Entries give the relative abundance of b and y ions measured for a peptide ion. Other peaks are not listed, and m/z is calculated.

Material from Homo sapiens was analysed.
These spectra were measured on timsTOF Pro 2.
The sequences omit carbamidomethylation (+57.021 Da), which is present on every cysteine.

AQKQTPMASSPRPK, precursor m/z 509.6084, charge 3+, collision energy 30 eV
497.319 : 100 y4
671.383 : 94 y6
584.352 : 93 y5
742.421 : 92 y7
472.237 : 59 b9^2
970.514 : 58 y9
485.761 : 57 y9^2
456.257 : 48 b4
1071.562 : 36 y10
856.435 : 31 b8
393.202 : 30 b7^2
873.461 : 28 y8
328.198 : 27 b3
557.304 : 24 b5
654.357 : 23 b6
536.284 : 16 y10^2
664.361 : 10 y12^2
600.314 : 8 y11^2

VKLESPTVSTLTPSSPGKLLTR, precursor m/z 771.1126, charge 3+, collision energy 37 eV
1055.621 : 100 y10
578.838 : 59 y11^2
1042.583 : 49 y20^2
228.171 : 43 b2
628.858 : 42 b12^2
528.314 : 40 y10^2
958.568 : 38 y9
436.272 : 35 y8^2
986.042 : 35 y19^2
1042.578 : 35 b10
921.520 : 34 y18^2
729.420 : 32 y14^2
854.498 : 30 b8
502.335 : 30 y4
878.004 : 30 y17^2
841.454 : 29 b17^2
635.380 : 27 y12^2
755.430 : 26 b7
1457.832 : 17 y14
1155.662 : 17 b11
557.329 : 15 b5
784.504 : 15 y7
871.536 : 15 y8
1256.710 : 15 b12
392.756 : 15 y7^2
470.297 : 14 b4
389.251 : 14 y3
427.753 : 14 b8^2
1106.631 : 14 y21^2
341.255 : 13 b3
1269.753 : 13 y12
630.430 : 7 y5
1156.668 : 6 y11
1353.762 : 6 b13
1527.826 : 6 b15

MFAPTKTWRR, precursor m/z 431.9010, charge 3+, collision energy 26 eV
508.293 : 100 y8^2
472.775 : 60 y7^2
581.828 : 32 y9^2
350.153 : 21 b3
331.220 : 18 y2
424.248 : 18 y6^2
373.725 : 17 y5^2
517.299 : 15 y3
279.116 : 9 b2
746.442 : 7 y5
847.490 : 6 y6
618.347 : 3 y4
944.542 : 3 y7

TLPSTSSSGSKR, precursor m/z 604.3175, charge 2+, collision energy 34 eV
993.496 : 100 y10
809.411 : 89 y8
896.443 : 52 y9
621.331 : 42 y6
708.363 : 36 y7
447.267 : 32 y4
534.299 : 26 y5
390.246 : 12 y3

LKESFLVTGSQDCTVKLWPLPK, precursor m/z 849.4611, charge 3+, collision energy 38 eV
678.871 : 100 y11^2
814.927 : 84 y14^2
653.338 : 77 b12^2
817.482 : 61 b7
1088.577 : 50 y19^2
605.329 : 49 b5
1047.040 : 48 b18^2
244.166 : 41 y2
865.451 : 32 y15^2
971.527 : 32 y17^2
1045.061 : 31 y18^2
640.382 : 29 y5
454.302 : 27 y4
1153.099 : 16 y20^2
718.413 : 15 b6
371.229 : 12 b3

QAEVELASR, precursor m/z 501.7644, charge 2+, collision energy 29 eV
575.315 : 100 y5
329.146 : 99 b3
175.119 : 81 y1
446.272 : 78 y4
674.383 : 69 y6
333.188 : 65 y3
803.426 : 62 y7
874.463 : 32 y8
262.151 : 15 y2

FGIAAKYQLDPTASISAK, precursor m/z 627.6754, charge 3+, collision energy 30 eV
387.721 : 100 y8^2
305.182 : 57 y3
318.181 : 56 b3
505.298 : 56 y5
677.383 : 53 y7
751.414 : 44 b7
376.211 : 38 b7^2
782.422 : 31 y15^2
774.436 : 30 y8
879.472 : 29 b8
746.904 : 28 y14^2
992.556 : 28 b9
576.335 : 21 y6
1293.668 : 21 y12
867.475 : 18 y17^2
889.463 : 18 y9
588.350 : 17 b6
1107.583 : 9 b10
1002.547 : 9 y10
1130.605 : 9 y11

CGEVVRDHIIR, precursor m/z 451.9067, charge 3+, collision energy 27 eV
597.341 : 100 y10^2
288.203 : 94 y2
568.830 : 82 y9^2
538.346 : 74 y4
701.340 : 68 b6
504.309 : 60 y8^2
405.241 : 57 y6^2
351.174 : 47 b6^2
347.102 : 46 b3
454.775 : 44 y7^2
218.059 : 31 b2
401.287 : 30 y3
408.687 : 27 b7^2
653.373 : 13 y5
816.367 : 11 b7

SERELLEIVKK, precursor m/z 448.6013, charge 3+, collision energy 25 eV
615.310 : 100 b5
487.360 : 51 y4
275.208 : 40 y2
616.403 : 36 y5
374.276 : 31 y3
857.436 : 26 b7
502.226 : 25 b4
970.520 : 19 b8
564.361 : 18 y9^2
373.183 : 10 b3
728.394 : 8 b6
308.158 : 8 b5^2

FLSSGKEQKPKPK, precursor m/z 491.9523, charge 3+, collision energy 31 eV
607.349 : 100 y11^2
469.313 : 63 y4
620.340 : 52 b6
520.317 : 51 y9^2
597.408 : 40 y5
854.509 : 38 y7
663.891 : 11 y12^2